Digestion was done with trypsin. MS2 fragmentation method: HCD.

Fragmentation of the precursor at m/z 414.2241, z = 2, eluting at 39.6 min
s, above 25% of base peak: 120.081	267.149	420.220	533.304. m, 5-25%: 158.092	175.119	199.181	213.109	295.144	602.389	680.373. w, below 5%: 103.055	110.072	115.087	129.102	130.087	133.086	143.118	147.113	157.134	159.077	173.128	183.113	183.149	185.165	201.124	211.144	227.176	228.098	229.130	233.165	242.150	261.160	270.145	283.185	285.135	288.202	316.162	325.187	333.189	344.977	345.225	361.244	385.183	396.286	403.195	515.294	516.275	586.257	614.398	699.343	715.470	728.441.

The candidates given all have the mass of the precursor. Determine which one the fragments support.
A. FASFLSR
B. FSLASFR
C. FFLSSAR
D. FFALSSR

FFLSSAR (C). b and y ion matches: 2 for A, 2 for B, 6 for C and 4 for D.

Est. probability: 99%
Explained peaks:
- 120.081: imm(F)
- 533.304: y5
- 267.149: a2
- 420.220: y4
- 680.373: y6
- 175.119: y1
- 295.144: b2
- 158.092: y1-17
- 515.294: y5-18
- 316.162: y3-17
- 333.189: y3
- 233.165: int(FL-28)
- 403.195: y4-17
- 229.130: y2-17
- 516.275: y5-17
- 173.128: int(LS-28)
- 261.160: int(FL)
- 201.124: int(LS)
- 159.077: int(SA)
- 183.113: int(LS-18)